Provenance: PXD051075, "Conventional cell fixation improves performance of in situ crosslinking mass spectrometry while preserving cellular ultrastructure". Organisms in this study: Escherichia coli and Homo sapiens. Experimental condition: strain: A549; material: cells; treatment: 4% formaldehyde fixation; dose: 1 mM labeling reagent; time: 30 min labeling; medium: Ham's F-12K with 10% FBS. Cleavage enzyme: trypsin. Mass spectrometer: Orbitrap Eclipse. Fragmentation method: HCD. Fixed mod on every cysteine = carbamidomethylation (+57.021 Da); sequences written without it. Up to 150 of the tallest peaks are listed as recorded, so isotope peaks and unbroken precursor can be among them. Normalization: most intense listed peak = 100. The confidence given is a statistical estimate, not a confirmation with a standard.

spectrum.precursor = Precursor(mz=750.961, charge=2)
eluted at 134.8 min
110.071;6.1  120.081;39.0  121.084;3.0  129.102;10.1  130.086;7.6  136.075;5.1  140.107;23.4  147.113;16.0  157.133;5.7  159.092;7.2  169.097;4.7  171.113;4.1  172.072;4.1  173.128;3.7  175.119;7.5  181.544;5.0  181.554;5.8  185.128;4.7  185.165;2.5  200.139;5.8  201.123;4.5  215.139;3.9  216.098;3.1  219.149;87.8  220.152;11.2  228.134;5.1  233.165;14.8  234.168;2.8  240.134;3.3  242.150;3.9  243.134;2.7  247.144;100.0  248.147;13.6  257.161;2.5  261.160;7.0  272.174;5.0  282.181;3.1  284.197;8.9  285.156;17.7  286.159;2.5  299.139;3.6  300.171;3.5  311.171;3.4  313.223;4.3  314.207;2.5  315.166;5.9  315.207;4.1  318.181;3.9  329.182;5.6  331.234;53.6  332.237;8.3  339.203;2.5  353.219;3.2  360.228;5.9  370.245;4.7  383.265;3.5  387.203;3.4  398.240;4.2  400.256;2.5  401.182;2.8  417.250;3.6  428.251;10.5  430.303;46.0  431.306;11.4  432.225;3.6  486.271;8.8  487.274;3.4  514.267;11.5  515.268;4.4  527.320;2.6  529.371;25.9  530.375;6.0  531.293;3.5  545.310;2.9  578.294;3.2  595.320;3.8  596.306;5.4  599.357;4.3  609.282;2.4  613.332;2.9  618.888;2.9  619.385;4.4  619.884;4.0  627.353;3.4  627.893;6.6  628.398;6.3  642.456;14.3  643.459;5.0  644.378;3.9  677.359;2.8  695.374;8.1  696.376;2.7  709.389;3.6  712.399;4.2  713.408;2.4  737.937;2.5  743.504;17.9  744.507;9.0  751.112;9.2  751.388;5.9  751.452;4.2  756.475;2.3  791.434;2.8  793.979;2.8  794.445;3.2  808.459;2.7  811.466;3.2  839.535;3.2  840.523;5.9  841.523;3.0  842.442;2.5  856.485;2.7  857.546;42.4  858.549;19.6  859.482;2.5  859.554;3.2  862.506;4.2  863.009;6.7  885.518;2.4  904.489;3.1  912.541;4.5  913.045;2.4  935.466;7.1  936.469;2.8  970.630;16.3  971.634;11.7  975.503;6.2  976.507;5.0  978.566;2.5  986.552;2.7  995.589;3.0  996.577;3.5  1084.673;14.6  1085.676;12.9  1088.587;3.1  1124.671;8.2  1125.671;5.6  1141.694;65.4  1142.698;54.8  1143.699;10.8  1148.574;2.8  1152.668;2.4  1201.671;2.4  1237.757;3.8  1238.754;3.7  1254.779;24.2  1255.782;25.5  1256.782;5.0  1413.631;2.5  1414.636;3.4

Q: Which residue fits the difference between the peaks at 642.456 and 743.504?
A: The spacing of 101.048 matches threonine (T), whose residue mass is 101.048.

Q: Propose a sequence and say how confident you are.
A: VFIGNLNTLVVK(+56.03)K - 0.90

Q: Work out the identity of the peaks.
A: 247.144 is b2, 219.149 is a2, 1141.694 is y10, 1142.698 is y10 isotope, 331.234 is y2, 430.303 is y3, 857.546 is y7, 120.081 is immonium F, 529.371 is y4, 1255.782 is y11 isotope, 1254.779 is y11, 858.549 is y7 isotope, 743.504 is y6, 285.156 is int(IGN), 970.630 is y8, 147.113 is y1, 233.165 is int(FI-CO), 1084.673 is y9, 642.456 is y5, 248.147 is b2 isotope, 1085.676 is y9 isotope, 971.634 is y8 isotope, 514.267 is b5-NH3, 431.306 is y3 isotope, 220.152 is a2 isotope, 1143.699 is y10 2nd isotope, 428.251 is int(NTLV), 129.102 is y1-H2O, 744.507 is y6 isotope, 284.197 is int(VK(+56.03)), 332.237 is y2 isotope, 1124.671 is y10-NH3, 130.086 is y1-NH3, 261.160 is int(FI), 627.893 is y11++, 628.398 is y11++ isotope, 530.375 is y4 isotope, 840.523 is y7-NH3, 360.228 is b3, 200.139 is int(NL-CO), 329.182 is int(LNT), 1125.671 is y10-NH3 isotope, 228.134 is int(NL), 1256.782 is y11 2nd isotope, 643.459 is y5 isotope, 515.268 is b5-NH3 isotope, 619.385 is y11-NH3++, 313.223 is y2-H2O, 398.240 is int(IGNL), 172.072 is int(GN), 171.113 is int(IG), 619.884 is y11-NH3++ isotope, 318.181 is int(FIG), 215.139 is int(TL), 644.378 is b6, 1237.757 is y11-NH3, 1238.754 is y11-NH3 isotope, 432.225 is int(FIGN), 417.250 is b4, 383.265 is int(VVK(+56.03)), 531.293 is b5, 311.171 is int(LNT-H2O), 627.353 is b6-NH3, 839.535 is y7-H2O, 859.554 is y7 2nd isotope, 216.098 is int(NT), 841.523 is y7-NH3 isotope, 121.084 is immonium F isotope, 618.888 is y11-H2O++, 234.168 is int(FI-CO) isotope, 314.207 is y2-NH3, 286.159 is int(IGN) isotope, 842.442 is b8-NH3, 1152.668 is b11-H2O